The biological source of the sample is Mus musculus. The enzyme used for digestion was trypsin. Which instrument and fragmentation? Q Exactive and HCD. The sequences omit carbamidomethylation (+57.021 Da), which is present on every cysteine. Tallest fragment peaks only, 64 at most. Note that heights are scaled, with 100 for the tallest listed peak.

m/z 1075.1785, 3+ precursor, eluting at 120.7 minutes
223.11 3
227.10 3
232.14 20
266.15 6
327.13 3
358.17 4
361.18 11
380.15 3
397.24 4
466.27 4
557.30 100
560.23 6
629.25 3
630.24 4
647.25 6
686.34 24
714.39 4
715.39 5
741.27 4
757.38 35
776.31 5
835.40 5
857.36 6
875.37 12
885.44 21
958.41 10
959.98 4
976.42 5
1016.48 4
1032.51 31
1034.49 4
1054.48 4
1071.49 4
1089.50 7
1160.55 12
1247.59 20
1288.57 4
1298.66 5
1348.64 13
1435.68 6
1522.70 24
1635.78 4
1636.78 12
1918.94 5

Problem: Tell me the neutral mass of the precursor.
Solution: With 1.00728 as the proton mass, (m/z − 1.00728) × 3 = 3222.514 Da.

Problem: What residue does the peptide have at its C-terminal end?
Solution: R, that is, arginine.

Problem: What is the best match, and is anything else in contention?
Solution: SDTQQSEVTLSEPSVLSSTSQFQAEPVEGR, 99%

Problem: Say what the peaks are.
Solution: {"y5": 557.30, "y7": 757.38, "y9": 1032.51, "y6": 686.34, "y14": 1522.70, "y8": 885.44, "y2": 232.14, "y11": 1247.59, "y12": 1348.64, "y10": 1160.55, "b8": 875.37, "y3": 361.18, "b9-H2O": 958.41, "b10": 1089.50, "b5": 560.23, "b8-H2O": 857.36, "b6": 647.25, "y13": 1435.68, "b9": 976.42, "y18": 1918.94, "b7": 776.31, "b10-H2O": 1071.49, "y15": 1635.78, "b12-NH3": 1288.57, "y18 2+": 959.98, "b6-NH3": 630.24, "int PSVL": 397.24, "int TQQ": 358.17, "b6-H2O": 629.25, "int EP": 227.10}

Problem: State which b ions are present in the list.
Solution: b5, b6, b7, b8, b9 and b10.